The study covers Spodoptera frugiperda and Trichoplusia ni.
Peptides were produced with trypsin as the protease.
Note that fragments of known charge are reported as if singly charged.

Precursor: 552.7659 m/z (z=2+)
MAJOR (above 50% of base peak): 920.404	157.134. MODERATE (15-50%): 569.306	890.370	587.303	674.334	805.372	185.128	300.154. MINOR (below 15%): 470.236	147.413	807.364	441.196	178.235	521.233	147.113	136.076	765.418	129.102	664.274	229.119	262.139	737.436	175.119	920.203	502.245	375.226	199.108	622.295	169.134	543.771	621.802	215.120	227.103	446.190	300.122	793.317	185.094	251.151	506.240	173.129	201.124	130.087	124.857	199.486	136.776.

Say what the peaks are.
147.11 is y1 +K, 262.14 is y2 +D, 375.23 is y3 +L, 587.30 is y5 +PD, 674.33 is y6 +S, 805.37 is y7 +M, 920.40 is y8 +D, 185.13 is b2 +AI, 300.15 is b3 +D, 129.10 is y1-H2O, 130.09 is y1-NH3, 157.13 is a2, 185.09 is int SP, 201.12 is int ID-CO, 229.12 is int ID, 441.20 is int PDLD

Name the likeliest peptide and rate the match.
AIDMSPDLDK (firm)

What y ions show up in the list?
y1, y2, y3, y5, y6, y7 and y8.

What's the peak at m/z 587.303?
You are looking at y5 at m/z 587.303, which corresponds to the last 5 residues (PDLDK), charge 1+.

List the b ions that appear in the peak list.
b2 and b3.